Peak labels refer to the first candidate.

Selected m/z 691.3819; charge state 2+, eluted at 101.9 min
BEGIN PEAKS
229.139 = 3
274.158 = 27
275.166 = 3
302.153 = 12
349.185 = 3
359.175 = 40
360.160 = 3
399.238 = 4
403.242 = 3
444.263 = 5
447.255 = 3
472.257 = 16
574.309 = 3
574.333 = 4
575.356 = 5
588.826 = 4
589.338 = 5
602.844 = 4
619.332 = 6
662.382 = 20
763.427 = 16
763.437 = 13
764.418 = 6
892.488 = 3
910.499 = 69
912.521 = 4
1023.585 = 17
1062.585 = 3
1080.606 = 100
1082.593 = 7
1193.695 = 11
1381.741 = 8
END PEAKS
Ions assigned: 1080.61 -> y10; 910.50 -> y8; 359.18 -> b3; 274.16 -> a2; 662.38 -> y6; 1023.59 -> y9; 472.26 -> b4; 763.43 -> y7; 302.15 -> b2; 1193.70 -> y11; 619.33 -> b5; 444.26 -> y4-H2O; 575.36 -> y5; 588.83 -> y11-NH3 2+; 349.19 -> y3; 1062.59 -> y10-H2O; 892.49 -> y8-H2O
Candidate peptides:
* [+57.0215]-MLGIFTSLLSSR | 0.80
* M[+57.0215]LGIFTSLLSSR | 0.10
From protein: Uncharacterized protein (A0A6M4B796)
Measured neutral mass: 1380.749 Da

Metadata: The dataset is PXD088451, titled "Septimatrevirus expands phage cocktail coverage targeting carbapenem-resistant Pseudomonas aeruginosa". For digestion, trypsin was used. Instrument of acquisition: timsTOF HT.